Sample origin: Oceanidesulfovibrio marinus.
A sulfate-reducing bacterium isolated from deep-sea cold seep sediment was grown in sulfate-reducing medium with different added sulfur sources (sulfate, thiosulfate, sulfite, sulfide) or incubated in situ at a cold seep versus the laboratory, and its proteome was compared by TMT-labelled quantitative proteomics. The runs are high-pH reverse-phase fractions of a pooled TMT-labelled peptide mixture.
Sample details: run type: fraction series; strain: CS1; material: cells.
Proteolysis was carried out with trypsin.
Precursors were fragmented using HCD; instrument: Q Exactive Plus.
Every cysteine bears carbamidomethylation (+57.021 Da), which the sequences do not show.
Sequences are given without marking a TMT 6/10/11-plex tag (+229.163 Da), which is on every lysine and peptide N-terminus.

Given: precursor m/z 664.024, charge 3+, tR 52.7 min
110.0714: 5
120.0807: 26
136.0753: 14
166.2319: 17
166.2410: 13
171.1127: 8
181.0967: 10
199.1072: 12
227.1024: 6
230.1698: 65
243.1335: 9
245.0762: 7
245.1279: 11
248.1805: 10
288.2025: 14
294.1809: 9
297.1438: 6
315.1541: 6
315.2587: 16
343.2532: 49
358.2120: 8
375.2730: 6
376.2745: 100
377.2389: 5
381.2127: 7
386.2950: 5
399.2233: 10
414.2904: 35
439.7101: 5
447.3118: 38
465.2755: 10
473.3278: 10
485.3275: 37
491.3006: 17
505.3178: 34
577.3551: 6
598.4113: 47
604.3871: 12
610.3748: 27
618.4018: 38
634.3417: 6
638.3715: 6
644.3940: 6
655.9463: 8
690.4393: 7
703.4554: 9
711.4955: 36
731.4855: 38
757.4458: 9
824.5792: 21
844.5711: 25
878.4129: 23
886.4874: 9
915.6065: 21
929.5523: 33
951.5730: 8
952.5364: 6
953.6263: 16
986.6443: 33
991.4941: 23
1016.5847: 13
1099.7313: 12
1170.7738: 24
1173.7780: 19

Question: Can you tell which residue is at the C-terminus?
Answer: It is lysine (K).

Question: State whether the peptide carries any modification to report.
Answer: Yes. Present: oxidation on M2.

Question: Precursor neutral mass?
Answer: 1989.050 Da, calculated as (m/z − 1.00728) × 3.

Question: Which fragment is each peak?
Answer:
ion	m/z
y1	376.2745
cleaved tag	230.1698
y2	447.3118
y3	610.3748
imm(F)	120.0807
b7	991.4941
b6	878.4129
imm(Y)	136.0753
y5	886.4874
y4	757.4458
b4	634.3417

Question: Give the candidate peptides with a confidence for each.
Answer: TM(+15.99)GVDELIEFYAK
Posterior probability: 0.99
Probably co-isolated: LAALLIEK/2 at m/z 664.95, with b2 414.2904, b3 485.3275, y2 505.3178, b4 598.4113, y3 618.4018, b5 711.4955, y4 731.4855, b6 824.5792, y5 844.5711, y6 915.6065, b7 953.6263, y7 986.6443